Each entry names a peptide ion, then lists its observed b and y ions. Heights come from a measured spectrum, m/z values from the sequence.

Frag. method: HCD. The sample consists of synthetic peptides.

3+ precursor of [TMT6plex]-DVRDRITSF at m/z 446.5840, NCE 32
166.086 7 (y1)
253.118 4 (y2)
300.687 1 (b3^2)
345.197 68 (b1)
358.200 2 (b4^2)
497.277 100 (y8^2)
623.351 5 (y5)
738.378 3 (y6)

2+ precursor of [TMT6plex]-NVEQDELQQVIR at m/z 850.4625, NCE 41
175.119 68 (y1)
288.203 12 (y2)
344.213 100 (b1)
387.271 9 (y3)
443.282 38 (b2)
515.330 10 (y4)
572.324 48 (b3)
643.389 9 (y5)
700.383 19 (b4)
756.473 25 (y6)
815.410 65 (b5)
885.515 51 (y7)
944.452 68 (b6)
1000.542 11 (y8)
1057.536 21 (b7)
1128.601 13 (y9)
1185.595 11 (b8)
1257.643 11 (y10)
1313.653 3 (b9)
1356.712 8 (y11)

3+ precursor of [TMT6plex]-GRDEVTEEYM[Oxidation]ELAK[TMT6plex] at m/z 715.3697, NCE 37
222.150 3 (b2^2)
279.664 21 (b3^2)
287.192 1 (b1)
344.185 21 (b4^2)
376.276 56 (y1)
393.719 5 (b5^2)
443.293 3 (b2)
444.243 8 (b6^2)
447.313 100 (y2)
508.764 43 (b7^2)
558.320 10 (b3)
560.397 52 (y3)
573.285 95 (b8^2)
654.817 46 (b9^2)
687.362 8 (b4)
689.440 42 (y4)
728.335 13 (b10^2)
786.431 4 (b5)
792.856 10 (b11^2)
836.475 4 (y5)
849.398 2 (b12^2)
887.478 3 (b6)
1016.521 12 (b7)
1145.564 24 (b8)
1308.627 6 (b9)

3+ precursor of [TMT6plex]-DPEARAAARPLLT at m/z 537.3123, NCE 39
120.066 6 (y1)
233.150 5 (y2)
345.197 100 (b1)
399.719 8 (b5^2)
435.238 2 (b6^2)
442.250 8 (b2)
443.286 2 (y4)
470.756 6 (b7^2)
484.804 1 (y9^2)
506.275 5 (b8^2)
520.322 56 (y10^2)
571.292 28 (b3)
584.844 1 (y11^2)
633.370 51 (y12^2)
642.330 3 (b4)
670.425 2 (y6)
741.462 4 (y7)
812.499 7 (y8)

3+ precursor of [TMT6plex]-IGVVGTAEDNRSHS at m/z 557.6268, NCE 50
106.050 1 (y1)
243.109 11 (y2)
330.141 5 (y3)
343.254 22 (b1)
400.276 100 (b2)
486.242 2 (y4)
499.344 88 (b3)
598.413 15 (b4)
600.285 12 (y5)
655.434 14 (b5)
715.312 3 (y6)
756.482 2 (b6)
844.354 3 (y7)
915.391 1 (y8)
1073.461 1 (y10)

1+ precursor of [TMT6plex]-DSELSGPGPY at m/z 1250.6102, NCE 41
279.134 29 (y2)
336.155 8 (y3)
345.197 37 (b1)
432.229 34 (b2)
433.208 4 (y4)
561.272 100 (b3)
674.356 26 (b4)
761.388 16 (b5)
818.409 9 (b6)
915.462 2 (b7)

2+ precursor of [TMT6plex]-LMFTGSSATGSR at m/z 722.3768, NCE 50
175.119 69 (y1)
262.151 7 (y2)
319.172 15 (y3)
343.254 100 (b1)
420.220 7 (y4)
474.295 58 (b2)
491.257 6 (y5)
578.289 3 (y6)
621.363 23 (b3)
665.321 1 (y7)
722.411 7 (b4)
779.432 9 (b5)
823.390 2 (y9)
866.464 5 (b6)
953.496 1 (b7)
970.459 1 (y10)
1101.499 1 (y11)

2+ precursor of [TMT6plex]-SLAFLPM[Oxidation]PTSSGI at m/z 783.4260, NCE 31
132.102 1 (y1)
189.123 5 (y2)
276.155 3 (y3)
363.187 4 (y4)
430.286 4 (b2)
464.235 1 (y5)
501.323 12 (b3)
561.288 40 (y6)
648.392 37 (b4)
761.476 100 (b5)
805.376 13 (y8)
858.529 5 (b6)
918.460 2 (y9)
1005.564 36 (b7)
1203.665 2 (b9)

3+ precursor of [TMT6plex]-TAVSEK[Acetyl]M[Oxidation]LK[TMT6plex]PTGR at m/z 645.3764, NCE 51
175.119 43 (y1)
232.140 28 (y2)
331.218 66 (b1)
333.188 5 (y3)
394.253 3 (y5^2)
402.255 100 (b2)
430.241 53 (y4)
450.795 6 (y6^2)
501.323 56 (b3)
588.355 32 (b4)
717.398 20 (b5)
787.499 3 (y5)
801.470 2 (b10^2)
887.504 11 (b6)
900.583 3 (y6)

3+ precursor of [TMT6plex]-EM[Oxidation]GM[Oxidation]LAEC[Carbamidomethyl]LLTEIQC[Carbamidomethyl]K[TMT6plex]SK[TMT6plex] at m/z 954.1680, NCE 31
359.213 50 (b1)
376.276 100 (y1)
463.308 50 (y2)
554.831 50 (y5^2)
611.373 100 (y6^2)
726.418 50 (y8^2)
919.518 50 (y11^2)
980.596 100 (y4)
1019.557 50 (y13^2)
1108.655 100 (y5)
1221.739 50 (y6)
1451.829 50 (y8)

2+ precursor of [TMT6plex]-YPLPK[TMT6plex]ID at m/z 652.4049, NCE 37
351.223 4 (y4^2)
393.234 100 (b1)
456.292 2 (y6^2)
490.286 9 (b2)
529.344 21 (b5^2)
585.886 16 (b6^2)
603.370 24 (b3)
604.387 8 (y3)
700.423 3 (b4)
701.440 81 (y4)
814.524 6 (y5)
911.576 59 (y6)

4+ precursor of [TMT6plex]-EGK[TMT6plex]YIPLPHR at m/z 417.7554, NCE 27
175.119 7 (y1)
205.119 9 (y3^2)
310.187 4 (y5^2)
312.178 4 (y2)
387.250 29 (b3^2)
409.231 67 (y3)
468.781 100 (b4^2)
522.315 4 (y4)
525.323 100 (b5^2)
573.850 1 (b6^2)
619.367 17 (y5)
630.392 6 (b7^2)

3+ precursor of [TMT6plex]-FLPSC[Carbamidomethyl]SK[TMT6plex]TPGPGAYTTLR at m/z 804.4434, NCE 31
175.119 20 (y1)
288.203 2 (y2)
377.239 28 (b1)
389.251 2 (y3)
439.740 2 (y8^2)
490.323 43 (b2)
516.777 4 (y10^2)
639.868 24 (b7^2)
653.362 3 (y5)
674.407 2 (b4)
690.391 69 (b8^2)
724.399 2 (y6)
745.930 5 (y12^2)
767.429 14 (b10^2)
781.420 4 (y7)
789.446 13 (y13^2)
834.438 2 (b5)
844.466 4 (b12^2)
869.461 4 (y14^2)
878.473 8 (y8)
879.984 10 (b13^2)
912.977 5 (y15^2)
921.470 2 (b6)
935.495 6 (y9)
961.504 100 (y16^2)
1012.040 5 (b15^2)
1018.046 26 (y17^2)
1032.547 54 (y10)
1062.564 10 (b16^2)
1119.106 14 (b17^2)
1133.595 11 (y11)
1278.728 1 (b7)
1379.776 3 (b8)

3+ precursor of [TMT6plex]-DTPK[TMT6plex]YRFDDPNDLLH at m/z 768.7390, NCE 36
156.077 100 (y1)
269.161 15 (y2)
345.197 10 (b1)
382.245 2 (y3)
446.245 4 (b2)
450.781 1 (b4^2)
610.364 2 (b6^2)
683.898 1 (b7^2)
708.367 7 (y6)
741.411 19 (b8^2)
798.925 74 (b9^2)
904.473 2 (b11^2)
961.986 45 (b12^2)
1018.528 9 (b13^2)
1075.070 5 (b14^2)